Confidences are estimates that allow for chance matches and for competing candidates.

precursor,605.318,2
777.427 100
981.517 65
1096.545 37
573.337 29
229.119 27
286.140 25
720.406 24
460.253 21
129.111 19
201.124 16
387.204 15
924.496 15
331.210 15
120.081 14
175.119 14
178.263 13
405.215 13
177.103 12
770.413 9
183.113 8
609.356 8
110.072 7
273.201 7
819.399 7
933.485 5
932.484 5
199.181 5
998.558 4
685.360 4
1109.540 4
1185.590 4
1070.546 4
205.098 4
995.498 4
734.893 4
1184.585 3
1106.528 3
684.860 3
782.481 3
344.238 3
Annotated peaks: {"imm F": 120.081, "y1+": 175.119, "int GF-CO": 177.103, "a2+": 201.124, "int GF": 205.098, "b2+": 229.119, "b3+": 286.140, "y3+": 331.210, "y4+": 460.253, "y5+": 573.337, "y6+": 720.406, "y7+": 777.427, "y8+": 924.496, "y9+": 981.517, "y10+": 1096.545}
Ranked matches: {"LDGFGFIEGVR": 0.99}
Monoisotopic mass: 1208.6190 Da
Bonds covered: 9 of 10
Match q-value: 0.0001
Protein's organism: Rhizobium etli
Stretches of unproven order: G9-V10

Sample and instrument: Taxon: Rhizobium etli CFN 42. The enzyme used for digestion was trypsin. Instrument: LTQ (fragmentation by HCD).